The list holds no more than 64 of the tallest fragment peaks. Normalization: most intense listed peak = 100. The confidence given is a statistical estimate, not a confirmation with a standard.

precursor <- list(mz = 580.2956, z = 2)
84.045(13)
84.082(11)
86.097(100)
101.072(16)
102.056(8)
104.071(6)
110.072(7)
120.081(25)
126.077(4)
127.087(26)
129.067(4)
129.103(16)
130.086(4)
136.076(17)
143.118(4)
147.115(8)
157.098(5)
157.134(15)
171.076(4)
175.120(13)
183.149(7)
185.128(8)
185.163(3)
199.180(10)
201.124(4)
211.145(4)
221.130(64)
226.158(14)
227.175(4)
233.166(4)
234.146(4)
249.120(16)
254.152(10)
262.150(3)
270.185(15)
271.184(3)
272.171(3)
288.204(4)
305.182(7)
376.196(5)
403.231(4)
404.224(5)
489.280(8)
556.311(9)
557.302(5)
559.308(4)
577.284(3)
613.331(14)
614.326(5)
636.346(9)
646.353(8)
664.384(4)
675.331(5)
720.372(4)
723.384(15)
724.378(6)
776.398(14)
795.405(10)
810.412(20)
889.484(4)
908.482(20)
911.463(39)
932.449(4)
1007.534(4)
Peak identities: 175.120: y1 +R, 262.150: y2 +S, 376.196: y3 +N, 489.280: y4 +L, 636.346: y5 +F, 723.384: y6 +S, 810.412: y7 +S, 911.463: y8 +T, 249.120: b2 +TF, 221.130: a2, 86.097: immonium L/I, 120.081: immonium F
Putative IDs:
1. TFTSSFLNSR, 99%
Intensity explained: 44%
Backbone bonds with an ion: 8 of 9
From protein: N-acyl-aromatic-L-amino acid amidohydrolase (carboxylate-forming) (ACY3, Q96HD9)
Neutral mass: 1158.577 Da

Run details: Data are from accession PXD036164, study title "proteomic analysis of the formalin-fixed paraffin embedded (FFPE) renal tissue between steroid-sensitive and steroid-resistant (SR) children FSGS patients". The sample comes from Homo sapiens. FFPE sections deparaffinized (xylene, ethanol series), lysed/reduced/alkylated at 99°C, trypsin digested, C18 desalted; EASY-nLC 1200 C18 75 min gradient on Q Exactive HF-X, DDA, HCD. Sample conditions: material: kidney biopsy, formalin-fixed paraffin-embedded; clinical group: focal segmental glomerulosclerosis (children). The proteins underwent trypsin digestion. The fragments were produced by HCD.